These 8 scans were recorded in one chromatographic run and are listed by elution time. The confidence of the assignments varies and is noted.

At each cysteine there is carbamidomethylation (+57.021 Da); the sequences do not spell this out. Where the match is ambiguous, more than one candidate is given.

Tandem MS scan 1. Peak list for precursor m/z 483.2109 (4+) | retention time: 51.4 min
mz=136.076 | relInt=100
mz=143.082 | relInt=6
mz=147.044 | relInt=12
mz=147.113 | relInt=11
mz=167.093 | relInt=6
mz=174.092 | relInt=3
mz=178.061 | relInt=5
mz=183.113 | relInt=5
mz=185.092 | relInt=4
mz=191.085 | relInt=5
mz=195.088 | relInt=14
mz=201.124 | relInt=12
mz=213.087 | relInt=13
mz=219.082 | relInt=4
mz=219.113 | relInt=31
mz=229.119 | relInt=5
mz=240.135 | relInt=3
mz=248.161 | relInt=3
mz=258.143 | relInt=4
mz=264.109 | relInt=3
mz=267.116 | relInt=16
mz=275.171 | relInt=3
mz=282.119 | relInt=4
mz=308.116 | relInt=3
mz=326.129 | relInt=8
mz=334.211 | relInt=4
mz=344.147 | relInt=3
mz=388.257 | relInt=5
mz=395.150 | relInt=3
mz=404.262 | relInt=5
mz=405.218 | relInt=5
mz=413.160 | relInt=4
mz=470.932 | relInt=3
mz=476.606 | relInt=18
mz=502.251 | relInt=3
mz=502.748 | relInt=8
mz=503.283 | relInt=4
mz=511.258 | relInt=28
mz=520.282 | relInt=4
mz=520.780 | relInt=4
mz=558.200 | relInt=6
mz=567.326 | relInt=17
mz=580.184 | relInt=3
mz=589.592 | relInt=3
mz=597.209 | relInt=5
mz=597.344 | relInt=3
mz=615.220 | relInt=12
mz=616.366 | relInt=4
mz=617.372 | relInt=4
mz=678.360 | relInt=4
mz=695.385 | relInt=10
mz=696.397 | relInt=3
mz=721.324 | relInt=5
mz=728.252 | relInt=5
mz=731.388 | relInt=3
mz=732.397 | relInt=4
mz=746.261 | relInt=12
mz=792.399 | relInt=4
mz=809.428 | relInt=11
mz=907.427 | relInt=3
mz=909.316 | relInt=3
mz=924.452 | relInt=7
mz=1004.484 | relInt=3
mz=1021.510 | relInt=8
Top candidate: YMGHSMSDPDNQYRTK
Chance of being right: 0.99
Precursor mass error: -0.0 ppm; Protein match: pyruvate dehydrogenase (acetyl-transferring) (LtaPh_1813400, A0A640KF87)
Fragment annotation:
mz,ion
147.113,y1
248.161,y2
404.262,y3
567.326,y4
695.385,y5
809.428,y6
405.218,y6++
924.452,y7
1021.510,y8
511.258,y8++
721.324,y12++
589.592,y15+++
909.316,b8
678.360,y5-NH3
792.399,y6-NH3
907.427,y7-NH3
1004.484,y8-NH3
502.251,y8-H2O++
502.748,y8-NH3++
267.116,a2
167.093,internal GH-CO
185.092,internal DP-CO
191.085,internal SM-CO
195.088,internal GH
213.087,internal DP
219.082,internal SM
264.109,internal GHS-H2O
282.119,internal GHS
326.129,internal MGH
413.160,internal MGHS
136.076,Imm-Y

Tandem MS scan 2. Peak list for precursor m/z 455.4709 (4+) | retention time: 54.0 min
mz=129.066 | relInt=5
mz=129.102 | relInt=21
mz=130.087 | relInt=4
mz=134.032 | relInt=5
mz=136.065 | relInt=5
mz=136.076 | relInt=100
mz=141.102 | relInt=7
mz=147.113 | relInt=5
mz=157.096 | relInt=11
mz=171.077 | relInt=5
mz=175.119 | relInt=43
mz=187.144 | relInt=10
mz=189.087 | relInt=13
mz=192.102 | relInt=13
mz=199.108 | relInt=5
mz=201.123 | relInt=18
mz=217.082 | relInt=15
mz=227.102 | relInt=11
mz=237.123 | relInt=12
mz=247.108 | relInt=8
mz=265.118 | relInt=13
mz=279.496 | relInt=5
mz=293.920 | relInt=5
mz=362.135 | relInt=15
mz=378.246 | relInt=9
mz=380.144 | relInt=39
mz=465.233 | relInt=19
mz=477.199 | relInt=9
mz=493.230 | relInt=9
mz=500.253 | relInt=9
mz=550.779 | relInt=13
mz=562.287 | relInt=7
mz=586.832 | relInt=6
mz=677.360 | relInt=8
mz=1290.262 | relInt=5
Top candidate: YTDIPETSTDEVHRR
Chance of being right: 0.90
Precursor mass error: +0.0 ppm; Protein match: Large ribosomal subunit protein mL43 (LtaPh_3120200, A0A640KQ43)
Fragment annotation:
mz,ion
175.119,y1
500.253,y8++
550.779,y9++
265.118,b2
380.144,b3
493.230,b4
247.108,b2-H2O
362.135,b3-H2O
237.123,a2
465.233,a4
171.077,internal TS-H2O
189.087,internal TS
199.108,internal PE-CO
217.082,internal TD
227.102,internal PE
136.076,Imm-Y

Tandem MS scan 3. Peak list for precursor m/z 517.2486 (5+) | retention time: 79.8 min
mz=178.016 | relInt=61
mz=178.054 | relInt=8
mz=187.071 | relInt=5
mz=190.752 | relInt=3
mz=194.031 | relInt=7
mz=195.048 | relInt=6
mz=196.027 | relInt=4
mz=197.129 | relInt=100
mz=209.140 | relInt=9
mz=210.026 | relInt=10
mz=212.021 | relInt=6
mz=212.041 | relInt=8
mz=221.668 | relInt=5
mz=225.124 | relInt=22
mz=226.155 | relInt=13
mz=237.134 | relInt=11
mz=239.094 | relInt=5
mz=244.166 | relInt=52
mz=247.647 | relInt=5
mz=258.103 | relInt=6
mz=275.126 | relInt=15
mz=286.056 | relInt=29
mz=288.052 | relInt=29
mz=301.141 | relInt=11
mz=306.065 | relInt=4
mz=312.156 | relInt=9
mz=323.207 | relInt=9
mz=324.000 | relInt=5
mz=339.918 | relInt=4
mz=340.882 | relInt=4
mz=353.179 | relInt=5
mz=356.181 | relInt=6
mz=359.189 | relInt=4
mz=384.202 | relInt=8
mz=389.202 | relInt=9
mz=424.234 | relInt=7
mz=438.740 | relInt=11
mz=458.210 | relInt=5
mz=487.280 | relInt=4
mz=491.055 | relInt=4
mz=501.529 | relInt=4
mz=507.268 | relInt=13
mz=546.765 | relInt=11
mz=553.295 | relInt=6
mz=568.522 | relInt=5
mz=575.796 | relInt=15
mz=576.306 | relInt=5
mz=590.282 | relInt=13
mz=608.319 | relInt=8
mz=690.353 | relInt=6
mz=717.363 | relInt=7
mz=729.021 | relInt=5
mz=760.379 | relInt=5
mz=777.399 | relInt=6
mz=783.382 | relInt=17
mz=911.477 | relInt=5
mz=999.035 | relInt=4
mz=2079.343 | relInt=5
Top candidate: (pyro)-QLSSDGEREAFTQHHVPADRYR
Chance of being right: 0.90
Precursor mass error: +0.3 ppm; Protein match: Uncharacterized protein (LtaPh_2719700, A0A640KKQ5)
Fragment annotation:
mz,ion
247.647,y3++
777.399,y6
389.202,y6++
438.740,y7++
507.268,y8++
575.796,y9++
384.202,y9+++
690.353,y11++
225.124,b2
312.156,b3
760.379,y6-NH3
197.129,a2

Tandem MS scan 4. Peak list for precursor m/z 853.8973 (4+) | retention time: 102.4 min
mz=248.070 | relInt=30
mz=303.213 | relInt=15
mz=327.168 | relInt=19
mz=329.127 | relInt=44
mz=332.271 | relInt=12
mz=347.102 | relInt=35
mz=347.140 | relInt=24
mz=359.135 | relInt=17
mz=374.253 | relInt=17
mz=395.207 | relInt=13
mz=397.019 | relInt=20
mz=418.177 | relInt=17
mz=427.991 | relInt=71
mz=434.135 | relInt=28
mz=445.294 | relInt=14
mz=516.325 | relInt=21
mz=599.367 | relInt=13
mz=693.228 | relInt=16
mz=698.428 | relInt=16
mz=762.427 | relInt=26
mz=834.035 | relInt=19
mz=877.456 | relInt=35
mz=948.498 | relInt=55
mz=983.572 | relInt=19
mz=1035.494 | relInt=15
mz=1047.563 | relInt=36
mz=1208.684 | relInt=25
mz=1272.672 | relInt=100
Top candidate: VSCADCPTPYSKDIEMASQPQVADVM(ox)AAAKR
Chance of being right: 0.90
Precursor mass error: +1.0 ppm; Protein match: Pyruvate dehydrogenase E1 component subunit beta (LtaPh_2518000, A0A640KP99)
Fragment annotation:
mz,ion
303.213,y2
374.253,y3
445.294,y4
516.325,y5
762.427,y7
877.456,y8
948.498,y9
1047.563,y10
1272.672,y12
347.140,b3
418.177,b4
693.228,b6
599.367,y6-CH4SO
698.428,y7-CH4SO
329.127,b3-H2O
248.070,internal SC
347.102,internal CAD
434.135,internal SCAD

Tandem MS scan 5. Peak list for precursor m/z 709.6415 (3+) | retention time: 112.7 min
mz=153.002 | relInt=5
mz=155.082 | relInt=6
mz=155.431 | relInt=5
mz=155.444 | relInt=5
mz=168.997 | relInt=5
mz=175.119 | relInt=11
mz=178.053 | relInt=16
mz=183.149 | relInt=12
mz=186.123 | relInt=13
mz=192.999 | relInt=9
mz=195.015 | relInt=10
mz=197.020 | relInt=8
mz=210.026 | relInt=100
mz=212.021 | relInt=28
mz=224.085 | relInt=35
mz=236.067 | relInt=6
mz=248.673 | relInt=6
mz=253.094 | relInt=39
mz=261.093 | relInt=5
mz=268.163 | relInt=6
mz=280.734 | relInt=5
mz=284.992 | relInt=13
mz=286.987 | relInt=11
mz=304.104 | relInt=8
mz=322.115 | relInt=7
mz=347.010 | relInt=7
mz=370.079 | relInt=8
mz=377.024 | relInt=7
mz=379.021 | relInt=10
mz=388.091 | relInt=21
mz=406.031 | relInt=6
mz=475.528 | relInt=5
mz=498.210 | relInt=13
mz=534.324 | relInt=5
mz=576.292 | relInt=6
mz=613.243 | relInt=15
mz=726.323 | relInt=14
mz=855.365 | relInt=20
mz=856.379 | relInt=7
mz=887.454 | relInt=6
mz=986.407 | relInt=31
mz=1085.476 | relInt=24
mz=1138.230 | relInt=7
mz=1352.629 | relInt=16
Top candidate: unidentified

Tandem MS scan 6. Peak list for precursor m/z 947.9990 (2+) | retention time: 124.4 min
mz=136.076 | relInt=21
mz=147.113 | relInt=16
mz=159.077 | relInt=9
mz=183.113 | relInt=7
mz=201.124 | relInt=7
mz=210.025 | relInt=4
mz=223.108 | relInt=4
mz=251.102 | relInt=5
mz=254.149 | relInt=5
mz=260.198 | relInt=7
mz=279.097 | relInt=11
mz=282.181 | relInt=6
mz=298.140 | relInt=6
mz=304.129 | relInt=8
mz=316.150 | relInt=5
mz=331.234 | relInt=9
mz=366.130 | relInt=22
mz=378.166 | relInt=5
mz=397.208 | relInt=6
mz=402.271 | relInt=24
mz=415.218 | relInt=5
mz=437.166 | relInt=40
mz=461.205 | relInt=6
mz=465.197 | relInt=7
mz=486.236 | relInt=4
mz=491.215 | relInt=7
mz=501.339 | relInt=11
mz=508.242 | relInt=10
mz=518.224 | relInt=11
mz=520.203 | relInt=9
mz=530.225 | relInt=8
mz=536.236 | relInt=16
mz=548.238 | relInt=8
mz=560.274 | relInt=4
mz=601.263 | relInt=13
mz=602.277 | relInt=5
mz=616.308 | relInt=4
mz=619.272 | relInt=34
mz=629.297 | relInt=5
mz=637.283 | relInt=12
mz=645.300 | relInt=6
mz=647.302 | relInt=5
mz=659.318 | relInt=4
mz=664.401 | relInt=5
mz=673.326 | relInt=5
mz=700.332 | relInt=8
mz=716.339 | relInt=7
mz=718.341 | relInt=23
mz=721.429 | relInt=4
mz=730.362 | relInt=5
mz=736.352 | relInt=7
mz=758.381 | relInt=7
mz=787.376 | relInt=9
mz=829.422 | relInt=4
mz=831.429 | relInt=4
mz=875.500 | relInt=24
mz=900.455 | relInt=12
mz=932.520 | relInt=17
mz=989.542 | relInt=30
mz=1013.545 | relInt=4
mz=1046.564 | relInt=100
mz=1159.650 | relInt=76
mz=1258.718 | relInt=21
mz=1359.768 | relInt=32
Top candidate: none found

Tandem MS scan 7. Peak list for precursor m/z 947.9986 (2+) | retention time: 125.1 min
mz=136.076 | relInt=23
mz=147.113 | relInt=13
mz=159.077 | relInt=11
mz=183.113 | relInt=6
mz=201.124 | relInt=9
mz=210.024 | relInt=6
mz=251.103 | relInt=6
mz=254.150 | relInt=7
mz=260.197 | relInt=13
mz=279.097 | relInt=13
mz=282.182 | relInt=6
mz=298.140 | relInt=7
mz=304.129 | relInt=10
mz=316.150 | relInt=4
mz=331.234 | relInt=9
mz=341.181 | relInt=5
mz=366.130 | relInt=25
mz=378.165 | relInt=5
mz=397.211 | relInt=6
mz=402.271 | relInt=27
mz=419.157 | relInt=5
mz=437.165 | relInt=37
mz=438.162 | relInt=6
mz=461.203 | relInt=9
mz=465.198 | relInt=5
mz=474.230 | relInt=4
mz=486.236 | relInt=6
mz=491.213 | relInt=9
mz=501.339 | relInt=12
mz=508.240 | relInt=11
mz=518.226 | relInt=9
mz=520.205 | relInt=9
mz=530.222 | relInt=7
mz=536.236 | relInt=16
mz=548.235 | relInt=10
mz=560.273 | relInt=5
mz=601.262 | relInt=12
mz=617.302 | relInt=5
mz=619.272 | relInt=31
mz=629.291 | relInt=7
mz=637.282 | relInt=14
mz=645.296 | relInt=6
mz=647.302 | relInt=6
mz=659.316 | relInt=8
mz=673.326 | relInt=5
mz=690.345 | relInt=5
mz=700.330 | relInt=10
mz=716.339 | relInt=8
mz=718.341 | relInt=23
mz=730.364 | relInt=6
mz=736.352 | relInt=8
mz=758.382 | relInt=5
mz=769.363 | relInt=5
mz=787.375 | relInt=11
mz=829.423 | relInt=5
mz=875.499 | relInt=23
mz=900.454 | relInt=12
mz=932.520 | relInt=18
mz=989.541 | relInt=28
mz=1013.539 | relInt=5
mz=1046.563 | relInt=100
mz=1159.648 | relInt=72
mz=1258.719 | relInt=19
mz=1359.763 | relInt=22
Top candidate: no peptide assigned

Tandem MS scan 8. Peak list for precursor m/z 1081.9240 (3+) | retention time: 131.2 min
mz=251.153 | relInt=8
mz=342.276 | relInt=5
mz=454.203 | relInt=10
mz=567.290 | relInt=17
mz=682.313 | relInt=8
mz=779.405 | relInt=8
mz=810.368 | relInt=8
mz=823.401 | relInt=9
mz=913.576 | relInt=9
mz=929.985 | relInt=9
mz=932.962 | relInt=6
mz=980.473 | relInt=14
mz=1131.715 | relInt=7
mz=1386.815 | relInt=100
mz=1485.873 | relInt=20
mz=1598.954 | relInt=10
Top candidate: GASTHLDQGIVATEQHLVPSAFATLSPIVKR
Chance of being right: 0.90
Precursor mass error: +2.8 ppm; Protein match: Uncharacterized protein (LtaPh_2706400, A0A640KK59)
Fragment annotation:
mz,ion
913.576,y8
1386.815,y13
1485.873,y14
1598.954,y15
454.203,b5
567.290,b6
682.313,b7
810.368,b8
980.473,b10
823.401,b16++

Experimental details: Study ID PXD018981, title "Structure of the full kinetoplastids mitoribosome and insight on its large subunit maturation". Species listed for the study: Leishmania tarentolae and Trypanosoma cruzi cruzi. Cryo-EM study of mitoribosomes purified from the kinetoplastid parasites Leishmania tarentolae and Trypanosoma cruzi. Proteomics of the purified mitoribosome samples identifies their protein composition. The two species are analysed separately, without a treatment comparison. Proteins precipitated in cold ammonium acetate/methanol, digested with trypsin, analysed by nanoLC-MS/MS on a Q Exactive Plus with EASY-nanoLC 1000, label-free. The enzyme used for digestion was trypsin.